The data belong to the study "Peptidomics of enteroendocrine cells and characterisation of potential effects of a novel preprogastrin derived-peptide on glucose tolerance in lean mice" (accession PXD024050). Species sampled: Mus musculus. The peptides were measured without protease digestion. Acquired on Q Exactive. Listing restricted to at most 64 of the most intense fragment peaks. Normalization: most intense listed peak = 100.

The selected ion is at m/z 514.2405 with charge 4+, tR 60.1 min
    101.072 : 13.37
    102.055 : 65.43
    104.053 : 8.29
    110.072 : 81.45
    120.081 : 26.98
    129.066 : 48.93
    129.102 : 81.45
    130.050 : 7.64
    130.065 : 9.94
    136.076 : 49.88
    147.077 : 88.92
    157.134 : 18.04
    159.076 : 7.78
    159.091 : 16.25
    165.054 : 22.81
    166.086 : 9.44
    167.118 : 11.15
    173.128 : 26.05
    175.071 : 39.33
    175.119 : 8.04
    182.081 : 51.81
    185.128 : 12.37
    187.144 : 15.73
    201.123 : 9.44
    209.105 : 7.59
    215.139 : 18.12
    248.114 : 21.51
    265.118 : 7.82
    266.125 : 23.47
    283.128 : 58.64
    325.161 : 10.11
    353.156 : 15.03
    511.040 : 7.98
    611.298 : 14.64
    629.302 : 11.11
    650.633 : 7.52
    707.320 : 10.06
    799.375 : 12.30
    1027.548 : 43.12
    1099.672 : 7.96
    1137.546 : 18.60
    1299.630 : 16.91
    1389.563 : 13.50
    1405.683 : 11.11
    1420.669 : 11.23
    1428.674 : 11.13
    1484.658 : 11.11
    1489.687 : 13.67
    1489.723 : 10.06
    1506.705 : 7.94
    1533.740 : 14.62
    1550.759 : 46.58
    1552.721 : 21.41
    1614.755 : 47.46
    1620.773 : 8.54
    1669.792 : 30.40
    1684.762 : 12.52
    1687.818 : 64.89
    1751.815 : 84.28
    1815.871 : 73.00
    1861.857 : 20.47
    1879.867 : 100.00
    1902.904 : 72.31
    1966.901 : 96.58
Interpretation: SSGAHGEEGSARM[Oxidation]WKALTY (high, 85%)
Modified residues: oxidation on M13
Theoretical neutral mass: 2052.9323 Da
Precursor error: +0.3 ppm
Source protein: Cytochrome c oxidase subunit 6A1, mitochondrial (Cox6a1, P43024)
Protein positions: 27-45
Neutral mass: 2052.933 Da
Order not fixed by the main ion series: G3-A4, G6-L17
Labelled peaks: 182.081: y1+, 283.128: y2+, 1614.755: y14+, 1751.815: y15+, 1879.867: y17+, 1966.901: y18+, 175.071: b2+, 265.118: y2-H2O+, 1550.759: y14-CH4SO+, 799.375: y14-NH3++, 1687.818: y15-CH4SO+, 1815.871: y17-CH4SO+, 1861.857: y17-H2O+, 1902.904: y18-CH4SO+, 147.077: a2+, 101.072: int(GA-CO), 129.066: int(GA), 157.134: int(AL-CO), 159.076: int(SA), 185.128: int(AL), 187.144: int(LT-CO), 209.105: int(AH), 215.139: int(LT), 266.125: int(GAH), 353.156: int(SGAH), 102.055: imm. E, 104.053: imm. M, 110.072: imm. H, 136.076: imm. Y, 159.091: imm. W